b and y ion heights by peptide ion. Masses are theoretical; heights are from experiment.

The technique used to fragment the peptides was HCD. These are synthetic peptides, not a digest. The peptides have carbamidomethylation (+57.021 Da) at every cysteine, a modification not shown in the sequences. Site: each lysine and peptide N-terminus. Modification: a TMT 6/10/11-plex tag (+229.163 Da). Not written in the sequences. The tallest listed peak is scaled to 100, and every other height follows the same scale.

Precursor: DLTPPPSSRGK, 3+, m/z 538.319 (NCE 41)
> 338.719 (4) y(4)++
> 345.197 (53) b(1)
> 376.276 (36) y(1)
> 430.761 (7) y(6)++
> 433.297 (23) y(2)
> 458.281 (39) b(2)
> 479.288 (28) y(7)++
> 527.814 (75) y(8)++
> 559.329 (100) b(3)
> 578.338 (14) y(9)++
> 634.880 (9) y(10)++
> 656.382 (4) b(4)
> 860.515 (13) y(6)
> 957.568 (19) y(7)
> 1054.621 (30) y(8)
> 1155.668 (4) y(9)

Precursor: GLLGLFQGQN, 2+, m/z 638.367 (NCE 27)
> 133.061 (10) y(1)
> 261.119 (13) y(2)
> 318.141 (19) y(3)
> 400.276 (8) b(2)
> 446.199 (21) y(4)
> 513.360 (14) b(3)
> 570.381 (18) b(4)
> 593.268 (10) y(5)
> 683.465 (100) b(5)
> 830.534 (82) b(6)
> 958.592 (59) b(7)
> 1015.614 (19) b(8)
> 1143.672 (9) b(9)

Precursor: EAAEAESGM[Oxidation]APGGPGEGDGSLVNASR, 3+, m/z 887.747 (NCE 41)
> 175.119 (42) y(1)
> 262.151 (6) y(2)
> 333.188 (6) y(3)
> 359.213 (17) b(1)
> 430.250 (19) b(2)
> 447.231 (29) y(4)
> 501.287 (35) b(3)
> 546.299 (12) y(5)
> 629.805 (12) y(13)++
> 630.330 (100) b(4)
> 659.383 (4) y(6)
> 701.367 (67) b(5)
> 735.353 (4) y(16)++
> 803.437 (73) y(8)
> 830.409 (50) b(6)
> 917.441 (21) b(7)
> 918.464 (12) y(9)
> 974.463 (52) b(8)
> 975.485 (71) y(10)
> 1104.528 (15) y(11)
> 1121.498 (21) b(9)
> 1161.549 (12) y(12)
> 1192.535 (4) b(10)
> 1258.602 (17) y(13)
> 1372.645 (8) y(15)
> 1469.698 (29) y(16)